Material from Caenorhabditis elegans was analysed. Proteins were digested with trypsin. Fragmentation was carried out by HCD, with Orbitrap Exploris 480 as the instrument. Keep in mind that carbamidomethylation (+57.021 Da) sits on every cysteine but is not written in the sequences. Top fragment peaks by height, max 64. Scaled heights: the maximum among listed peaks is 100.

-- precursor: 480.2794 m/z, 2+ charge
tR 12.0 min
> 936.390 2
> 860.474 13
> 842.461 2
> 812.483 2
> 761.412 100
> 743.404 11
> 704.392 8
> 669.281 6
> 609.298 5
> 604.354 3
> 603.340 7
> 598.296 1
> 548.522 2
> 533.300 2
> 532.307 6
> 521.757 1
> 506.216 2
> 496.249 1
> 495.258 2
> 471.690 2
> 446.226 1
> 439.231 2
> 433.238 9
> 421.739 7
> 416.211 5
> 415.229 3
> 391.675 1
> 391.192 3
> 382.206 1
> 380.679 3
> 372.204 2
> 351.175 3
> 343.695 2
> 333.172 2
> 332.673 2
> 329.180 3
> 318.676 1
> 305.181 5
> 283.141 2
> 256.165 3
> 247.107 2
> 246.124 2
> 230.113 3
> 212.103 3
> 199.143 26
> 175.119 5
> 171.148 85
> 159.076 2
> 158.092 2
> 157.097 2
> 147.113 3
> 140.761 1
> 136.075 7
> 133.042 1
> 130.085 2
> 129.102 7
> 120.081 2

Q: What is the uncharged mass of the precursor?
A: The value is 958.544 Da, the product of (m/z − 1.00728) and 2.

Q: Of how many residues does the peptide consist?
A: Number of residues: 10.

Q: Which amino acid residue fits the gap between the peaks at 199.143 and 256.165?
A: The residue mass of glycine (G) is 57.021, which matches the gap of 57.022.

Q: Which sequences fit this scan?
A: VVGTAVQGTK
Posterior probability: 0.99

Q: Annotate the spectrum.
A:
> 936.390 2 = unassigned
> 860.474 13 = y9
> 842.461 2 = y9-H2O
> 812.483 2 = unassigned
> 761.412 100 = y8
> 743.404 11 = y8-H2O
> 704.392 8 = y7
> 669.281 6 = unassigned
> 609.298 5 = unassigned
> 604.354 3 = unassigned
> 603.340 7 = y6
> 598.296 1 = unassigned
> 548.522 2 = unassigned
> 533.300 2 = unassigned
> 532.307 6 = y5
> 521.757 1 = unassigned
> 506.216 2 = unassigned
> 496.249 1 = unassigned
> 495.258 2 = unassigned
> 471.690 2 = unassigned
> 446.226 1 = unassigned
> 439.231 2 = unassigned
> 433.238 9 = y4
> 421.739 7 = y9-H2O^2
> 416.211 5 = y4-NH3
> 415.229 3 = y4-H2O
> 391.675 1 = unassigned
> 391.192 3 = unassigned
> 382.206 1 = unassigned
> 380.679 3 = unassigned
> 372.204 2 = y8-H2O^2
> 351.175 3 = unassigned
> 343.695 2 = y7-H2O^2
> 333.172 2 = unassigned
> 332.673 2 = unassigned
> 329.180 3 = int. VGTA
> 318.676 1 = unassigned
> 305.181 5 = y3
> 283.141 2 = unassigned
> 256.165 3 = b3
> 247.107 2 = unassigned
> 246.124 2 = unassigned
> 230.113 3 = int. GTA
> 212.103 3 = int. GTA-H2O
> 199.143 26 = b2
> 175.119 5 = unassigned
> 171.148 85 = a2
> 159.076 2 = int. GT
> 158.092 2 = unassigned
> 157.097 2 = int. VG
> 147.113 3 = y1
> 140.761 1 = unassigned
> 136.075 7 = unassigned
> 133.042 1 = unassigned
> 130.085 2 = y1-NH3
> 129.102 7 = y1-H2O
> 120.081 2 = unassigned

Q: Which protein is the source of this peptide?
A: Oxidation resistance protein 1 (lmd-3, H2L003), residues 373 to 382.

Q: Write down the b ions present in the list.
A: b2 and b3.

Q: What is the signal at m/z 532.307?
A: That peak, m/z 532.307, is y5: the last 5 residues (VQGTK), charge 1+.